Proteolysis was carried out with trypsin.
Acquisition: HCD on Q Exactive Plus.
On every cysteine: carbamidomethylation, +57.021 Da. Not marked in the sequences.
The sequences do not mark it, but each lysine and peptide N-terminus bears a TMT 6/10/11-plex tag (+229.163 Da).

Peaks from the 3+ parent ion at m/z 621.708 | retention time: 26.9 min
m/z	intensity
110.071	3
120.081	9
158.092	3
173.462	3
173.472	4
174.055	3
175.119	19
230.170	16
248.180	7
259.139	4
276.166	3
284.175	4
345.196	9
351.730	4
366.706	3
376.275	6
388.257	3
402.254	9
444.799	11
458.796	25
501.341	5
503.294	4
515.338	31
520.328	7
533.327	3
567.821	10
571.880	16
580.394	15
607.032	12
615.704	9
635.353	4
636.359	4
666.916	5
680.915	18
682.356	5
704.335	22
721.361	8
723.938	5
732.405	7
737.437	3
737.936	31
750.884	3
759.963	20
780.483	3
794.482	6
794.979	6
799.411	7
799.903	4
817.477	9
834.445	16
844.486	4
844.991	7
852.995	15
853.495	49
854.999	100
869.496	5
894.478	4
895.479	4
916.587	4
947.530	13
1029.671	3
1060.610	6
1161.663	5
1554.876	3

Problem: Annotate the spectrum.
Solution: 175.119 (y1); 276.166 (y2); 503.294 (y4); 721.361 (y5); 834.445 (y6); 947.530 (y7); 1060.610 (y8); 1161.663 (y9); 759.963 (y10^2); 345.196 (b1); 351.730 (b2^2); 402.254 (b3^2); 916.587 (b4); 458.796 (b4^2); 1029.671 (b5); 515.338 (b5^2); 571.880 (b6^2); 680.915 (b7^2); 737.936 (b8^2); 794.482 (b9^2); 158.092 (y1-NH3); 259.139 (y2-NH3); 704.335 (y5-NH3); 615.704 (precursor-H2O^3); 230.170 (whole tag); 794.979 (b9^2+i)

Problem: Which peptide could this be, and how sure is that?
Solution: DKTLIIW[+31.9898]NLTR (probable, 90%)